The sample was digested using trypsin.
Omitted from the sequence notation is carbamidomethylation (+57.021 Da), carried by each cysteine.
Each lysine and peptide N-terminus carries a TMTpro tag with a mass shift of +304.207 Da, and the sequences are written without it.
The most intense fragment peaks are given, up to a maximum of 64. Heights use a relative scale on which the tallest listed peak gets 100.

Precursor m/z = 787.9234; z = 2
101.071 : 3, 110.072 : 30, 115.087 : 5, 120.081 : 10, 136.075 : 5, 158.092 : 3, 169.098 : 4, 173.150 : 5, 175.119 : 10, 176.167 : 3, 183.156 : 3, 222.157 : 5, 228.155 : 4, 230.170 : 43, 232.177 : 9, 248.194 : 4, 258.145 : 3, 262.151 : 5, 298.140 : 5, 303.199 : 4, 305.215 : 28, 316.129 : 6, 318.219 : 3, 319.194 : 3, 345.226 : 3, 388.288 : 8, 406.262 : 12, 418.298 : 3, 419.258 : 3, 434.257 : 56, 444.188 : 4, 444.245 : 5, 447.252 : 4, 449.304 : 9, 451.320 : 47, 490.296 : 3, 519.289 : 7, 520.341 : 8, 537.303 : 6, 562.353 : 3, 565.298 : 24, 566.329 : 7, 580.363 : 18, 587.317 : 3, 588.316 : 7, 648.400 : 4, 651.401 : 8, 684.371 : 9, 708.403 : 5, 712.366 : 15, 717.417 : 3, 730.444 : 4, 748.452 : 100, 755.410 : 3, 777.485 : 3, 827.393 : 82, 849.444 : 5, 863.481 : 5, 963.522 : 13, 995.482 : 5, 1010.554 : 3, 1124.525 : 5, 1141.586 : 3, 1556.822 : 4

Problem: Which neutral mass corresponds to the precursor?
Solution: 1573.832 Da, found by subtracting 1.00728 from the m/z and multiplying the difference by 2.

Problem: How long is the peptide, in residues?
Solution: The peptide has 8 residues.

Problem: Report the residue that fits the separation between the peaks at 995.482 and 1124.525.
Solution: The gap comes to 129.043. The residue that fits is glutamate (E), residue mass 129.043.

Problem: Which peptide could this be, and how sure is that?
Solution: EMFDPAEK
Est. probability: 0.99
Not ruled out: n/a

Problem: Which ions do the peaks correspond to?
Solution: imm F at 120.081, int(PA) at 169.098, int(PAE) at 298.140, tag ion at 305.215, a1 at 406.262, b1 at 434.257, y1 at 451.320, a2 at 537.303, y2-H2O at 562.353, b2 at 565.298, y2 at 580.363, y3 at 651.401, a3 at 684.371, b3 at 712.366, y4-H2O at 730.444, y4 at 748.452, b4 at 827.393, y5 at 863.481, b6 at 995.482, y6 at 1010.554, b7 at 1124.525, y7 at 1141.586

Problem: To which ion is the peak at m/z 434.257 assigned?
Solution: The ion observed at m/z 434.257 is b1. It represents the first residue (E), charge 1+.

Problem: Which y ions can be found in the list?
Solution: y1, y2, y3, y4, y5, y6 and y7.

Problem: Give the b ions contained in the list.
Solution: b1, b2, b3, b4, b6 and b7.